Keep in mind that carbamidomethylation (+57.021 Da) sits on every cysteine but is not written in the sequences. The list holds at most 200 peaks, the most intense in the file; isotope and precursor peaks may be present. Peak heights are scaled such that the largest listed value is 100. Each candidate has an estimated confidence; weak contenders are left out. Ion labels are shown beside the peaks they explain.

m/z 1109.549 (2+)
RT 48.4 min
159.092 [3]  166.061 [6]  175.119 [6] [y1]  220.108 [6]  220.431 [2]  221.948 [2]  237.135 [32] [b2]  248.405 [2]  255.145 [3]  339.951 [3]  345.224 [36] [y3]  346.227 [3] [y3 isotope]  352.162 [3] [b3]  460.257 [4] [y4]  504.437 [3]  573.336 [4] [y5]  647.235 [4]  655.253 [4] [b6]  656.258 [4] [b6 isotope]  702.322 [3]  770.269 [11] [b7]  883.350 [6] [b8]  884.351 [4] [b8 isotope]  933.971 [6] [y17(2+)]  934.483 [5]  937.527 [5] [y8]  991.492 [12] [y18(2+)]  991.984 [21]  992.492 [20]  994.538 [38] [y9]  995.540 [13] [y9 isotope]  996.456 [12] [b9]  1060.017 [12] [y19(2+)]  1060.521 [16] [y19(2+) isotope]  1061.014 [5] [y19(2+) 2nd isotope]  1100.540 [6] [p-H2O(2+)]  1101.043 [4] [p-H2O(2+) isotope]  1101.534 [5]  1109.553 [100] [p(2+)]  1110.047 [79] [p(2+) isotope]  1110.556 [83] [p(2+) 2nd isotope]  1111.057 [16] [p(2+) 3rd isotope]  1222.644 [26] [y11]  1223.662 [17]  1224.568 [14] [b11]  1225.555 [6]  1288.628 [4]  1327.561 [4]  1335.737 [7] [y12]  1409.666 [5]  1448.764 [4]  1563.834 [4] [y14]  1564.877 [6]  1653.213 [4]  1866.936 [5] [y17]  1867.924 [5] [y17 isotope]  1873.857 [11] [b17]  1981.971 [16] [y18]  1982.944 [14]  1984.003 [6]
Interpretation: VHN(deam)GMDDLILDGHNILDGLR [99%]
Elemental formula: C94H152N28O32S
Calculated mass: 2217.0848 Da
Matched intensity: 80%
Protein match: Golgi SNAP receptor complex member 2 (GOSR2, O14653)
Position in protein: 133-152
Organism: Homo sapiens
Residues the ladder does not order: G4-D6, L10-D11, H13-I15, G18-L19

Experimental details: The sample under study is from Homo sapiens. Which fragmentation method? HCD.